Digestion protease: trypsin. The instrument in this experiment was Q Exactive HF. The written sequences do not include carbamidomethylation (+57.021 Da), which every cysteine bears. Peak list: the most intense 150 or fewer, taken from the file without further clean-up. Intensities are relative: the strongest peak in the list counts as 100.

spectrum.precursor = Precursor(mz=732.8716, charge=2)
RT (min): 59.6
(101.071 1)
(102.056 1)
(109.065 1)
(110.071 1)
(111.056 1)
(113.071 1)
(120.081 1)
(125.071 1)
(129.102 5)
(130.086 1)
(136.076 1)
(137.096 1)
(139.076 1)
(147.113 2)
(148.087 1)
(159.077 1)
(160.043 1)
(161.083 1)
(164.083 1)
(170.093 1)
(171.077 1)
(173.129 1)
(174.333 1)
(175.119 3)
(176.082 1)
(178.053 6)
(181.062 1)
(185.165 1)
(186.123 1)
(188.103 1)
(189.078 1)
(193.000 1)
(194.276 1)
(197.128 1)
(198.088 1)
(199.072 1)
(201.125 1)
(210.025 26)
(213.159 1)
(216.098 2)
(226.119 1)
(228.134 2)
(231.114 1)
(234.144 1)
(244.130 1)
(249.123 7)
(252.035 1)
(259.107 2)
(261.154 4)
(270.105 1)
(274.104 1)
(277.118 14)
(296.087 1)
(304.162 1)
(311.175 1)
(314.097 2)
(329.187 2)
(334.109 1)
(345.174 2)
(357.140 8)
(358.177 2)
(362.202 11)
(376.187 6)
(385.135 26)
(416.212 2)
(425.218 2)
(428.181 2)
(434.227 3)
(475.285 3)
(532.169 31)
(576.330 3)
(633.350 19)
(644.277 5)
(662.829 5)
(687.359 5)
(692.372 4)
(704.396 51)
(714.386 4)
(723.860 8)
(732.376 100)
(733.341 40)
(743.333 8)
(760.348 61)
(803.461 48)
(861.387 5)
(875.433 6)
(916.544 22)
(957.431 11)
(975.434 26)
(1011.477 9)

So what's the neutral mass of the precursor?
1463.729 Da, found by subtracting 1.00728 from the m/z and multiplying the difference by 2.

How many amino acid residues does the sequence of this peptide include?
It has 14 residues.

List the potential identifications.
QSDAM(+15.99)IVAGTLTNK
Reliability: 99%

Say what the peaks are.
101.071	a1
129.102	y1-H2O
130.086	y1-NH3
147.113	y1
159.077	internal GT
185.165	internal IV-CO
188.103	a2
198.088	b2-H2O
199.072	b2-NH3
213.159	internal IV
216.098	b2
228.134	internal VAG
244.130	y2-NH3
261.154	y2
274.104	internal SDA
314.097	b3-NH3
345.174	y3-NH3
362.202	y3
385.135	b4-NH3
475.285	y4
532.169	b5-NH3
576.330	y5
633.350	y6
644.277	b6-H2O
687.359	y7-NH3
704.396	y7
723.860	precursor-H2O^2
743.333	b7-H2O
803.461	y8
916.544	y9

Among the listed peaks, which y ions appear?
y1, y2, y3, y4, y5, y6, y7, y8 and y9.

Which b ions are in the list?
b2.

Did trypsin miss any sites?
None present.